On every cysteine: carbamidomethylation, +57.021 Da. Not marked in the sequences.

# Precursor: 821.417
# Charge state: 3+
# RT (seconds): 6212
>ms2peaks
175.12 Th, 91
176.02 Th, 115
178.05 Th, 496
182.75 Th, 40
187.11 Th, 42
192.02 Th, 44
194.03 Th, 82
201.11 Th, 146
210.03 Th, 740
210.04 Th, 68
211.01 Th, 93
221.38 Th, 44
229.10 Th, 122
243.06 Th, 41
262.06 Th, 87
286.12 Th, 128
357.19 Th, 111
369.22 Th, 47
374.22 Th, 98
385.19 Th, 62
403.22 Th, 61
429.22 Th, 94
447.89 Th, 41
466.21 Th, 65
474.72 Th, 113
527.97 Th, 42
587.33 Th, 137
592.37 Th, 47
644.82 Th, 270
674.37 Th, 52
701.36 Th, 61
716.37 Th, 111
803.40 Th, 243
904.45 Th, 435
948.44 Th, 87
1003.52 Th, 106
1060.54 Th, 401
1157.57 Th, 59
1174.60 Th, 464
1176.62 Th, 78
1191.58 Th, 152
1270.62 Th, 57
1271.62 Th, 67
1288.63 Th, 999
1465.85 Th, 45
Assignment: KFAQAQNCLLPMGVTSENVAQR (99%)
Modified residues: only the fixed ones
Monoisotopic mass: 2461.2206 Da
Intensity explained: 66%
Backbone bonds with an ion: 13 of 21
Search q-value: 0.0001
From protein: 3-ketoacyl-CoA thiolase 2, peroxisomal (PED1, Q56WD9)
Observed mass: 2461.229 Da
Peak labels:
175.12,y1
201.11,int(PM-28)
229.10,int(PM)
286.12,int(PMG)
357.19,y3-17
374.22,y3
385.19,int(PMGV)
466.21,b8-17(2+)
474.72,b8(2+)
587.33,y5
644.82,y12(2+)
674.37,b6
701.36,y13(2+)
716.37,y6
803.40,y7
904.45,y8
948.44,b8
1003.52,y9
1060.54,y10
1157.57,b10-17
1174.60,b10
1191.58,y11
1270.62,y12-18
1271.62,y12-17
1288.63,y12

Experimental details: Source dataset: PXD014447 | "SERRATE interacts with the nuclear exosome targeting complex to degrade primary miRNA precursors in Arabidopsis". Sample species: Arabidopsis thaliana. Digestion protease: trypsin. Acquired on Q Exactive.